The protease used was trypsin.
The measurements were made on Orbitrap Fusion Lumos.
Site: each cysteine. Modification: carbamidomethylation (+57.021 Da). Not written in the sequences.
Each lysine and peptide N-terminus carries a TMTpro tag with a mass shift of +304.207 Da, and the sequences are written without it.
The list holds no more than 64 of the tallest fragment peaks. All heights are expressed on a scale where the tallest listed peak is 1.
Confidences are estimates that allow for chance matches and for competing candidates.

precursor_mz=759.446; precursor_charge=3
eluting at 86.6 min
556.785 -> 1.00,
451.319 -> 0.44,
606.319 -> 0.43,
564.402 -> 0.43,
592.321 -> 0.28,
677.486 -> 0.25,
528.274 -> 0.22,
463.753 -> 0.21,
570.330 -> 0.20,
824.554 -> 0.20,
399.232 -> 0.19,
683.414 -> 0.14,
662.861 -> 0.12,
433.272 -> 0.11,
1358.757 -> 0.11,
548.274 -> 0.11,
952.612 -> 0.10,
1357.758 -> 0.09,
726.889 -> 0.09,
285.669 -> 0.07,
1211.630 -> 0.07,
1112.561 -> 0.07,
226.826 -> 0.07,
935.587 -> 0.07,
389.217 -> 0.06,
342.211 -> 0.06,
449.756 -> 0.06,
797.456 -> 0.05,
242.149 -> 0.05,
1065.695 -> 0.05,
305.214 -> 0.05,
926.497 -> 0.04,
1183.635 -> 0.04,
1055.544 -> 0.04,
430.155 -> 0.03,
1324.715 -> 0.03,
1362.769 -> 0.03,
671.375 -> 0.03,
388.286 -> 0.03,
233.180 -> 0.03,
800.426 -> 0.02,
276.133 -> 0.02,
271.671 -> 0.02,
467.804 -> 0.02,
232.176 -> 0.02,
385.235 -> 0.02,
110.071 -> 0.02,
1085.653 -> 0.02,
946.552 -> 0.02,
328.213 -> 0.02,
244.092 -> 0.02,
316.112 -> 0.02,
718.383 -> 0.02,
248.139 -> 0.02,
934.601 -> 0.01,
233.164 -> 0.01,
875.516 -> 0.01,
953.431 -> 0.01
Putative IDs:
1. QHLNEEGVIQFLLK, probability 0.99
Mods: only the fixed ones
Share of listed intensity explained: 85%
Bonds covered: 13 of 13
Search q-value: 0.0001
Measured neutral mass: 2275.316 Da
Order taken from the database: none
Marked peaks: immonium H = 110.071; internal IQ = 242.149; internal NE = 244.092; internal QF-CO = 248.139; internal QF = 276.133; b2²⁺ = 285.669; intact tag = 305.214; internal EEG = 316.112; b3²⁺ = 342.211; internal IQF = 389.217; b4²⁺ = 399.232; internal NEEG = 430.155; b1 = 433.272; y1 = 451.319; b5²⁺ = 463.753; b6²⁺ = 528.274; b7-NH3²⁺ = 548.274; b7²⁺ = 556.785; y2 = 564.402; b2 = 570.330; b8²⁺ = 606.319; b9²⁺ = 662.861; y3 = 677.486; b3 = 683.414; b10-NH3²⁺ = 718.383; b10²⁺ = 726.889; b4 = 797.456; b11²⁺ = 800.426; y4 = 824.554; b5 = 926.497; y5-NH3 = 935.587; y5 = 952.612; b6 = 1055.544; y6 = 1065.695; b7 = 1112.561; a8 = 1183.635; b8 = 1211.630; b9 = 1324.715